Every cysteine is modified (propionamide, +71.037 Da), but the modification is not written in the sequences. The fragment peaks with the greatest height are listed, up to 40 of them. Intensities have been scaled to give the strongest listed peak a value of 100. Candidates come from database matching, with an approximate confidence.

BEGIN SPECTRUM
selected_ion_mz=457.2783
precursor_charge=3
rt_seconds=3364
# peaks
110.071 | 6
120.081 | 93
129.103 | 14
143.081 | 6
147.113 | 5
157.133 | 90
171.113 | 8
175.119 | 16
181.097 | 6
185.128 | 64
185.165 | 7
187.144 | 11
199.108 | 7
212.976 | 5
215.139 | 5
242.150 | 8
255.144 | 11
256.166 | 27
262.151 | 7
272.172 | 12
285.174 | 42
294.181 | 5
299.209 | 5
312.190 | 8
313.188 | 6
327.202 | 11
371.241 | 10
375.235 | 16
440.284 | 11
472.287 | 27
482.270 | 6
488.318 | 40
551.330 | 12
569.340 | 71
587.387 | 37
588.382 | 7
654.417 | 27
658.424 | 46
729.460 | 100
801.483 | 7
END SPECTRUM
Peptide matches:
1) TLKPTLFPTVPR 99%
Monoisotopic mass: 1368.8129 Da
Matched intensity: 42%
Bonds covered: 8 of 11
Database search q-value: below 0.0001
Protein's organism: Bos taurus
Annotation: 175.12 y_1, 272.17 y_2, 371.24 y_3, 472.29 y_4, 569.34 y_5, 285.17 y_5²⁺, 215.14 b_2, 440.28 b_4, 654.42 b_6, 801.48 b_7, 255.14 y_2-NH3, 551.33 y_5-H2O, 187.14 a_2, 294.18 internal-PTL-H2O, 312.19 internal-PTL, 327.20 internal-KPT, 120.08 F immonium

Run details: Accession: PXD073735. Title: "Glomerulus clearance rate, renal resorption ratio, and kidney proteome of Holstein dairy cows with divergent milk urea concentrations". Derived from Bos taurus. The sample: strain: German Holstein; material: kidney cortex and medulla; medium: total mixed ration, 15% crude protein. Peptides were generated by digestion with trypsin. MS/MS acquired on Q Exactive HF.